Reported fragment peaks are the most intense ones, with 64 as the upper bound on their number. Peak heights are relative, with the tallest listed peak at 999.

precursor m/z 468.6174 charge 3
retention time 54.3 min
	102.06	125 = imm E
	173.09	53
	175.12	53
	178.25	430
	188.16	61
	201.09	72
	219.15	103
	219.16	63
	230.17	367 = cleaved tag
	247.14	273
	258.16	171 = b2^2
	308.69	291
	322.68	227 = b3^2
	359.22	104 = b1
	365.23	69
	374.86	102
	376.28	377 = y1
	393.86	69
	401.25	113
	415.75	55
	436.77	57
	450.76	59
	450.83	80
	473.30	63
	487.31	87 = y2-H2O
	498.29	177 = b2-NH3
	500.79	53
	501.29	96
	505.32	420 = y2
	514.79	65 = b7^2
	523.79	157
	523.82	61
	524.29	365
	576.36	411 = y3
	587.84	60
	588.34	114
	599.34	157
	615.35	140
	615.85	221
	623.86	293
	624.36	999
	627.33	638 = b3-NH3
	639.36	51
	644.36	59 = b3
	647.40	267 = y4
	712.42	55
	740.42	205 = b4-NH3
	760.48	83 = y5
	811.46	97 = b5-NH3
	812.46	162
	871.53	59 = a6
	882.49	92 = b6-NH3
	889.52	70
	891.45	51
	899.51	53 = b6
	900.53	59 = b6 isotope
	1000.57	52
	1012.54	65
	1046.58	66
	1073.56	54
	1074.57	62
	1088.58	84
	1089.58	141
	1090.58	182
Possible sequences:
#1 [+229.1629]-EREIAAEK[+229.1629] (0.99)
Molecular formula: C55[13C]8H108N14[15N]2O19
Calculated mass: 1402.8186 Da
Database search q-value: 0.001
Source protein: 4Fe-4S ferredoxin iron-sulfur binding domain protein (Dhaf_3152, B8G1C2)
Residues: 153-160

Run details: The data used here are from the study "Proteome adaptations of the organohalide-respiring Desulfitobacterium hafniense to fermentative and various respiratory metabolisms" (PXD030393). The biological source of the sample is Desulfitobacterium hafniense DCB-2. Recorded for this sample: strain: DCB-2; material: cells; extract: OFF-Gel peptide fraction; fraction: 03. Proteins were subjected to digestion with trypsin. These are HCD spectra acquired on Orbitrap Fusion Lumos.